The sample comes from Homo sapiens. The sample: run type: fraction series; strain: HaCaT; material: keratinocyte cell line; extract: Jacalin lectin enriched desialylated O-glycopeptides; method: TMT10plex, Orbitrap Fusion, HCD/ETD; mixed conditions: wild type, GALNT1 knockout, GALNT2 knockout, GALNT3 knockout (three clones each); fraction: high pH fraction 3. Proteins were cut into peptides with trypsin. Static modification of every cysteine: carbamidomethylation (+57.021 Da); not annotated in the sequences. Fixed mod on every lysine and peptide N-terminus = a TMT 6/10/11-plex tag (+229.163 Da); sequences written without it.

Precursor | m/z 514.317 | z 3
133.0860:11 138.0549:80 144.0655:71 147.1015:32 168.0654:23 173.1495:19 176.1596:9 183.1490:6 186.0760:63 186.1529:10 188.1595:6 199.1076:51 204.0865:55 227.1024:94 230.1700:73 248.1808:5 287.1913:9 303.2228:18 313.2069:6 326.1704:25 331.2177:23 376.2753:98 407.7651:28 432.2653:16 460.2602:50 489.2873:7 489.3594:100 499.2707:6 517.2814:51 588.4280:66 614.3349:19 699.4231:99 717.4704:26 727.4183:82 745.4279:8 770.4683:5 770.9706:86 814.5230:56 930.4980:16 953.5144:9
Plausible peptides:
#1 TEGPIPEVLK 99%
Bond coverage: 9 of 9; Protein's organism: Homo sapiens; Neutral mass: 1539.929 Da; Stretches of unproven order: none
Interpreted peaks:
133.0860 11 none
138.0549 80 none
144.0655 71 none
147.1015 32 none
168.0654 23 none
173.1495 19 none
176.1596 9 none
183.1490 6 none
186.0760 63 none
186.1529 10 none
188.1595 6 none
199.1076 51 PE-28 internal
204.0865 55 none
227.1024 94 PE internal
230.1700 73 tag ion
248.1808 5 none
287.1913 9 none
303.2228 18 a1
313.2069 6 none
326.1704 25 PEV internal
331.2177 23 b1
376.2753 98 y1
407.7651 28 y5^2
432.2653 16 a2
460.2602 50 b2
489.2873 7 a3
489.3594 100 y2
499.2707 6 b3-18
517.2814 51 b3
588.4280 66 y3
614.3349 19 b4
699.4231 99 a5
717.4704 26 y4
727.4183 82 b5
745.4279 8 none
770.4683 5 none
770.9706 86 p^2
814.5230 56 y5
930.4980 16 none
953.5144 9 b7